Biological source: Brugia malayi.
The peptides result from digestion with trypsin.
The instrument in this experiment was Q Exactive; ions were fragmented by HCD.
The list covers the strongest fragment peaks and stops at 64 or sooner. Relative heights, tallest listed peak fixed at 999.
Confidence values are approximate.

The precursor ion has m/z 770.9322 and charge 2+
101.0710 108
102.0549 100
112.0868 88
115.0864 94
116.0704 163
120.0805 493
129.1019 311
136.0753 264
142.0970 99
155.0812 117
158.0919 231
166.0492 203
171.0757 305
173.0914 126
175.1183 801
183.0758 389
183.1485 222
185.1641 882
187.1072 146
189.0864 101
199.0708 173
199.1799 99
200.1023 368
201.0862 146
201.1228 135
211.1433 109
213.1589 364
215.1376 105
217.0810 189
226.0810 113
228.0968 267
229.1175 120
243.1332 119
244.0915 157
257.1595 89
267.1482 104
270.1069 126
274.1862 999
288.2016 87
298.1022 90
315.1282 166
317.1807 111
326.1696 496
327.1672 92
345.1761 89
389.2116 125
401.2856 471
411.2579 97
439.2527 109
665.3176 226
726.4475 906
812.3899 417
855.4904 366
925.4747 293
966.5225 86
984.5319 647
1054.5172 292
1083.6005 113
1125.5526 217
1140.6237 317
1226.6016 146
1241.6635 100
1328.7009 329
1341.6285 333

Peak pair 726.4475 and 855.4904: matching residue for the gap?
Gap: 129.0429 | Match: glutamate (E) | Residue mass: 129.0426

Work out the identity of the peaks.
- y6, 726.4475
- a2, 185.1641
- y1, 175.1183
- y8, 984.5319
- int PLD, 326.1696
- y3, 401.2856
- y7, 855.4904
- b2, 213.1589
- y12, 1328.7009
- y10, 1140.6237
- y1-NH3, 158.0919
- y9, 1083.6005
- int PLDL, 439.2527
- y11, 1241.6635
- E immonium, 102.0549
- int VSTG, 345.1761
- R-NH3 immonium, 112.0868
- y2, 288.2016
- y8-H2O, 966.5225

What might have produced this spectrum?
IVSTGVEEPLDLIR - 99%